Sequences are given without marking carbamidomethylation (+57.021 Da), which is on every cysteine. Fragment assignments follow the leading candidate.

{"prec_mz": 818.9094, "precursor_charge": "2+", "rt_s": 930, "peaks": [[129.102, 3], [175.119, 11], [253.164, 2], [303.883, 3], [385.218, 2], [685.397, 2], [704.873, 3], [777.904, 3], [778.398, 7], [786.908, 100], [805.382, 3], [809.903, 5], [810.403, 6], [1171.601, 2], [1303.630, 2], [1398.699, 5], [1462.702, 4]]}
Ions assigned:
  175.12 y1
  253.16 b2-NH3
  385.22 b3
  685.40 y6
  786.91 precursor-CH4SO++
  805.38 b6
  809.90 precursor-H2O++
  810.40 precursor-H2O++ isotope
  1303.63 y11-CH4SO
  1398.70 b12-CH4SO
  1462.70 b12
Suggested sequence: IRDQYEM[+15.9949]PGKLDR
Assignment confidence: 90%
Not ruled out: none close
Modified residues: oxidation on M7; Calculated monoisotopic mass: 1635.8039 Da; Precursor mass error: +0.2 ppm; Intensity explained: 87%; Source protein: Titin (TTN, Q8WZ42); Organism: Homo sapiens; Measured neutral mass: 1635.804 Da

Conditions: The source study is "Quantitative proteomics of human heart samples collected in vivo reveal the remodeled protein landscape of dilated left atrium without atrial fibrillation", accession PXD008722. Sample organism: Homo sapiens. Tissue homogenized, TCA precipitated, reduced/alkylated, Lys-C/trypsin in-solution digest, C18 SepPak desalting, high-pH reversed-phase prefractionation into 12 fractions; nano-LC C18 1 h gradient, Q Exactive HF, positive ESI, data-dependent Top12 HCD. The sample: material: right atrium biopsy; clinical group: mitral valve regurgitation; fraction: 6. Protein digestion was performed with trypsin. Fragmentation method: HCD.